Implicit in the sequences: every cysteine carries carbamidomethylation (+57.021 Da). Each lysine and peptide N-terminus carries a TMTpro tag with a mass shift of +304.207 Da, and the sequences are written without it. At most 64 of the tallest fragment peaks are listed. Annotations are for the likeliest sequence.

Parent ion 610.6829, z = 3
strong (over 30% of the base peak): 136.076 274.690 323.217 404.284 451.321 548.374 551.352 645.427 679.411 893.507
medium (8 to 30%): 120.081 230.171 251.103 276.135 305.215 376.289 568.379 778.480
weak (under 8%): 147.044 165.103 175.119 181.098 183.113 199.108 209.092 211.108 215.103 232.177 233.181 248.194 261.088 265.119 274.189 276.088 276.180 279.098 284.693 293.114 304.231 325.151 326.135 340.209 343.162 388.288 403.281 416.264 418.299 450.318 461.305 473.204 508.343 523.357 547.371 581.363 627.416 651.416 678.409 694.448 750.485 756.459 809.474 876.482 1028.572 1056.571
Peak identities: y(2) at 548.374, Y immonium at 136.076, b(1) at 404.284, y(1) at 451.321, y(2)++ at 274.690, b(3) at 679.411, b(2) at 551.352, b(5) at 893.507, y(3) at 645.427, y(3)++ at 323.217, F immonium at 120.081, whole tag at 305.215, a(1) at 376.289, internal-DY-CO at 251.103, b(4) at 778.480, internal-FQ at 276.135, a(3) at 651.416, internal-VD at 215.103, a(2) at 523.357, internal-YE at 293.114, y(4)-H2O at 756.459, internal-DY at 279.098, a(4) at 750.485, b(6) at 1056.571, internal-YE-CO at 265.119, a(6) at 1028.572, y(3)-H2O at 627.416, b(5)-NH3 at 876.482, internal-QVD at 343.162
Peptide candidates:
- VFQVDYEPPK, probability 0.99
Error: +2.6 ppm | Matched intensity: 87% | Cleavages seen: 9 of 9 | Protein's organism: Rattus norvegicus

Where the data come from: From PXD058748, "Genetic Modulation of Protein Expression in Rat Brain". Organism of origin: Rattus norvegicus. Sample conditions: material: whole brain. Digested with trypsin. Instrument and fragmentation method: Orbitrap Fusion, HCD.